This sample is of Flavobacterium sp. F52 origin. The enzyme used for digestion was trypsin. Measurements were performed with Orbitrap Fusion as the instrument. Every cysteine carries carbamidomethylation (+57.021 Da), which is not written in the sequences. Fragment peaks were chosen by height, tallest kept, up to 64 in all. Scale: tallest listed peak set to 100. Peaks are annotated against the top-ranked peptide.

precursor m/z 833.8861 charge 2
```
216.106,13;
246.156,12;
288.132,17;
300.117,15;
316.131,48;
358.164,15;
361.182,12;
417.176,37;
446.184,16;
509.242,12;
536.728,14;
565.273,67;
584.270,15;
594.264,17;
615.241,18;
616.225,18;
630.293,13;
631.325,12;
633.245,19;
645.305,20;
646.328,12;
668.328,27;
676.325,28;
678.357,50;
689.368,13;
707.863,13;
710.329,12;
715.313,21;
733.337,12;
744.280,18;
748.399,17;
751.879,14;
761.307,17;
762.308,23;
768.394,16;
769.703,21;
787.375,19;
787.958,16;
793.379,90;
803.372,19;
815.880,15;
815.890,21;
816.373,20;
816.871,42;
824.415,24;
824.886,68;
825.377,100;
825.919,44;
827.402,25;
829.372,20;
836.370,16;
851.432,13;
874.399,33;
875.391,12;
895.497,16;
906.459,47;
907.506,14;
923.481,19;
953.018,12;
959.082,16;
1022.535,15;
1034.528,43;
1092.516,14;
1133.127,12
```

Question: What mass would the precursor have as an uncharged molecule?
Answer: 1665.758 Da, from (m/z − 1.00728) × 2.

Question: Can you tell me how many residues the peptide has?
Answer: The peptide is 14 residues long.

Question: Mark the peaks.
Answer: [(246.156, "y2"), (288.132, "a2"), (316.131, "b2"), (361.182, "y3"), (417.176, "b3"), (446.184, "int. TSEQ"), (565.273, "y5"), (615.241, "b5-H2O"), (633.245, "b5"), (676.325, "y12++"), (678.357, "y6"), (744.280, "b6-NH3"), (761.307, "b6"), (793.379, "y7"), (824.886, "precursor-H2O++"), (825.377, "precursor-NH3++"), (874.399, "b7"), (906.459, "y8"), (1034.528, "y9")]

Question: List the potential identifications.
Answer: WETSEQIDLGFDAR
Est. probability: 99%

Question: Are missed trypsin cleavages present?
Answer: Zero.

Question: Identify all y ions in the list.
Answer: y2, y3, y5, y6, y7, y8, y9 and y12.

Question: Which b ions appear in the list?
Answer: b2, b3, b5, b6 and b7.

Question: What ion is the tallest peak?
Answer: Ion precursor-NH3++ is the peak at m/z 825.377: the whole peptide after loss of ammonia.